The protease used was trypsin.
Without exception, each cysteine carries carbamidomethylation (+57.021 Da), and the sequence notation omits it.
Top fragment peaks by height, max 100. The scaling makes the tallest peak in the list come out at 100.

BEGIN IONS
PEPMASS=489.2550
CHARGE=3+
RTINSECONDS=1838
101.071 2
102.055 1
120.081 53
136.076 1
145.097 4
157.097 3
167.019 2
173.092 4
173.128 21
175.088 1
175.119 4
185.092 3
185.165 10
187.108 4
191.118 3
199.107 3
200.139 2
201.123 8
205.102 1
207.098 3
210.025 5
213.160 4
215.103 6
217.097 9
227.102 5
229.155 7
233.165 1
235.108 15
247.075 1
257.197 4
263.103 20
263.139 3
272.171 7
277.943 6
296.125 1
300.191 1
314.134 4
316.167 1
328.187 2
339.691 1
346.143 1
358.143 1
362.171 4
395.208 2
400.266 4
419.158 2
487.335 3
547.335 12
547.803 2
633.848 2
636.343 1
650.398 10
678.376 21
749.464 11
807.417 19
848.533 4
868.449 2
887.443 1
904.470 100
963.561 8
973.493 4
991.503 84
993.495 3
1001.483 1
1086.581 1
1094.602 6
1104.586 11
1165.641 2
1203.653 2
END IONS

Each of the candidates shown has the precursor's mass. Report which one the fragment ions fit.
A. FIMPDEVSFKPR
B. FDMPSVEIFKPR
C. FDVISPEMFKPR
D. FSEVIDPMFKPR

C fits best.

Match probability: 0.99
Fragment ions: y7 = 904.47; y8 = 991.50; imm F = 120.08; int IS-28 = 173.13; y5 = 678.38; b2 = 263.10; y6 = 807.42; a2 = 235.11; y4 = 547.34; y9 = 1104.59; int VI-28 = 185.17; int IS = 201.12; y2 = 272.17; int DV = 215.10; int PE = 227.10; int DV-28 = 187.11; int VI = 213.16; y8-18 = 973.49; y3 = 400.27; int SPE = 314.13; y1 = 175.12; b3 = 362.17; int SP = 185.09; int PE-28 = 199.11; int SP-28 = 157.10; int DVI = 328.19; y6-18(2+) = 395.21; y10 = 1203.65; int VIS = 300.19; int SPE-18 = 296.13; y7-17 = 887.44; y5(2+) = 339.69; imm E = 102.06; int PEM = 358.14; y9-18 = 1086.58